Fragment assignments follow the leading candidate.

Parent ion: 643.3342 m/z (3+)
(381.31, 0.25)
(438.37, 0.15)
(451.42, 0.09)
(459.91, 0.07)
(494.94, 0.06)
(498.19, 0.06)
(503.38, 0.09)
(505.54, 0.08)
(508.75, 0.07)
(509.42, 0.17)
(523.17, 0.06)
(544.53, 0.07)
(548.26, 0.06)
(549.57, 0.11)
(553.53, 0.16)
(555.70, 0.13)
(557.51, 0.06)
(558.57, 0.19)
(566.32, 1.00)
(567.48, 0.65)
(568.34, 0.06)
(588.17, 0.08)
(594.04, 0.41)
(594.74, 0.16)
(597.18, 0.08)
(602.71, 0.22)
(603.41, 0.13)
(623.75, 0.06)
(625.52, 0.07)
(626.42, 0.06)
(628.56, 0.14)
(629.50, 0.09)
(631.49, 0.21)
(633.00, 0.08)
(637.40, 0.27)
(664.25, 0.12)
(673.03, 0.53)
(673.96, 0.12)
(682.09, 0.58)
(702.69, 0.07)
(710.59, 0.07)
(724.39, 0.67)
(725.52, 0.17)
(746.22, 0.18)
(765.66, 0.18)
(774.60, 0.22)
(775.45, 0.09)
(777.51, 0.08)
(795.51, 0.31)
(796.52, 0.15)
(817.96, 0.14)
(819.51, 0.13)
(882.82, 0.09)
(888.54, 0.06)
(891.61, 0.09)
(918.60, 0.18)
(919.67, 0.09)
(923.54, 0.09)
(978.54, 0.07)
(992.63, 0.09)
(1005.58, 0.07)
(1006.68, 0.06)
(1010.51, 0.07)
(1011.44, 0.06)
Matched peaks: 381.31 = y3 | 438.37 = y4 | 459.91 = b9^2+ | 503.38 = b10^2+ | 509.42 = y5 | 555.70 = y13^2+ | 558.57 = b12-H2O^2+ | 566.32 = y6 | 594.04 = b13-H2O^2+ | 637.40 = y7 | 673.03 = b15-H2O^2+ | 682.09 = b15^2+ | 710.59 = b16^2+ | 724.39 = y8 | 725.52 = y8 isotope | 746.22 = b17^2+ | 765.66 = b18-H2O^2+ | 774.60 = b18^2+ | 777.51 = y9-H2O | 795.51 = y9 | 796.52 = y9 isotope | 817.96 = b19^2+ or y19-H2O^2+ | 819.51 = b8 | 918.60 = b9 | 919.67 = b9 isotope | 923.54 = y11 | 1005.58 = b10 | 1010.51 = y12 | 1011.44 = y12 isotope
Putative peptide: FKGLSNTAVSGAASAGAGSFK
Estimated probability: 0.99
Chemical formula: C84H134N24O28
Calculated mass: 1926.9799 Da
Precursor error: +0.4 ppm
Explained intensity: 64%
Bond coverage: 10 of 20
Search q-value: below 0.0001
Residues the ladder does not order: F1-A8, G11-A12, S19-K21

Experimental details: Organisms in this study: Bathymodiolus thermophilus and Bathymodiolus azoricus. The sample: material: gill tissue. The proteins were cleaved with trypsin. Fragment masses are of low resolution, good to about 0.5 m/z.